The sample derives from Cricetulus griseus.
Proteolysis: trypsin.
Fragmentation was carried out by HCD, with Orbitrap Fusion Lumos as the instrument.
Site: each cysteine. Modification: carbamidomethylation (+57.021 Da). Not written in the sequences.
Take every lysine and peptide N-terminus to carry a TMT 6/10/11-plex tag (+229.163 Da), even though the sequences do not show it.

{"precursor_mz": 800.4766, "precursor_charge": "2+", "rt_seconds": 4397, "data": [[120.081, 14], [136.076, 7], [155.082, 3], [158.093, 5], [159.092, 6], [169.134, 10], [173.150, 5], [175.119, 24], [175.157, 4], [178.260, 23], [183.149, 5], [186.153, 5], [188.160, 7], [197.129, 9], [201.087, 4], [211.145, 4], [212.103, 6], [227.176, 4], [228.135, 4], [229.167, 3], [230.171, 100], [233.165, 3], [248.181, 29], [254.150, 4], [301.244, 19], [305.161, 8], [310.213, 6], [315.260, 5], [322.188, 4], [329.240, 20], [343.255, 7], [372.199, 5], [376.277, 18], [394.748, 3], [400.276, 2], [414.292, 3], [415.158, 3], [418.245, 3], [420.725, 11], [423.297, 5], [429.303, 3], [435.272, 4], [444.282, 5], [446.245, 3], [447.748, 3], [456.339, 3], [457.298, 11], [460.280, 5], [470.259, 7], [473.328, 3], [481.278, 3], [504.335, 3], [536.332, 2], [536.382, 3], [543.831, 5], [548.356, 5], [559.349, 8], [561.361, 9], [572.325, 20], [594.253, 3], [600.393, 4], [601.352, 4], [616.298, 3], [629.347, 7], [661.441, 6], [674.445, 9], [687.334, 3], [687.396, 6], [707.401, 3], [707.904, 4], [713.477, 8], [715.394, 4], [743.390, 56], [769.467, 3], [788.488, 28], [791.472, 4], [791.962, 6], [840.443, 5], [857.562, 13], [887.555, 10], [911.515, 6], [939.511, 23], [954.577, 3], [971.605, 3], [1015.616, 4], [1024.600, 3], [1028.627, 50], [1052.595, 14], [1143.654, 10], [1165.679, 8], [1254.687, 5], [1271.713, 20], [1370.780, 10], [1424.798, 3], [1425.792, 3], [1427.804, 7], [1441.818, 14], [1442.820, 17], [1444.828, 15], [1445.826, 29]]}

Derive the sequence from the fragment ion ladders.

The precursor is at m/z 800.4766, its charge is 2+, and its neutral mass is 1598.939 Da.

The y series is read from the C-terminus and starts from water plus a proton (19.018):
y1 175.119: +156.101 = R
y2 322.188: +147.069 = F
y3 435.272: +113.084 = L/I
y4 548.356: +113.084 = L/I
y5 661.441: +113.085 = L/I
y7 857.562: +196.121 = possibly P + V
y8 971.605: +114.043 = N
y9 1028.627: +57.022 = G
y10 1143.654: +115.027 = D
y11 1271.713: +128.059 = Q
Last y ion to whole peptide (MH+): 328.23 = V with the terminal +229.16

Series: b; read from: N-terminus; start: a proton (1.007):
b1 329.240: +328.233 = V with the terminal +229.16
b2 457.298: +128.058 = Q
b3 572.325: +115.027 = D
b4 629.347: +57.022 = G
b5 743.390: +114.043 = N
b6 840.443: +97.053 = P
b7 939.511: +99.068 = V
b8 1052.595: +113.084 = L/I
b9 1165.679: +113.084 = L/I
From the last b ion up to MH+ less water: 416.26 = a gap, not read here

The peptide assignment is VQDGNPVILLFR, for which the calculated mass is 1598.935 Da. Telling L from I takes more than these masses.

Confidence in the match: 99%
Peaks accounted for:
m/z 120.081: F immonium
m/z 158.093: y1-NH3
m/z 175.119: y1
m/z 230.171: intact tag
m/z 301.244: a1
m/z 305.161: y2-NH3
m/z 310.213: PVI internal
m/z 322.188: y2
m/z 329.240: b1
m/z 415.158: QDGN internal
m/z 418.245: y3-NH3
m/z 423.297: PVIL internal
m/z 429.303: a2
m/z 435.272: y3
m/z 457.298: b2
m/z 536.382: PVILL internal
m/z 548.356: y4
m/z 572.325: b3
m/z 601.352: a4
m/z 629.347: b4
m/z 661.441: y5
m/z 715.394: a5
m/z 743.390: b5
m/z 791.472: parent-H2O++
m/z 791.962: parent-NH3++
m/z 840.443: b6
m/z 857.562: y7
m/z 911.515: a7
m/z 939.511: b7
m/z 954.577: y8-NH3
m/z 971.605: y8
m/z 1024.600: a8
m/z 1028.627: y9
m/z 1052.595: b8
m/z 1143.654: y10
m/z 1165.679: b9
m/z 1254.687: y11-NH3
m/z 1271.713: y11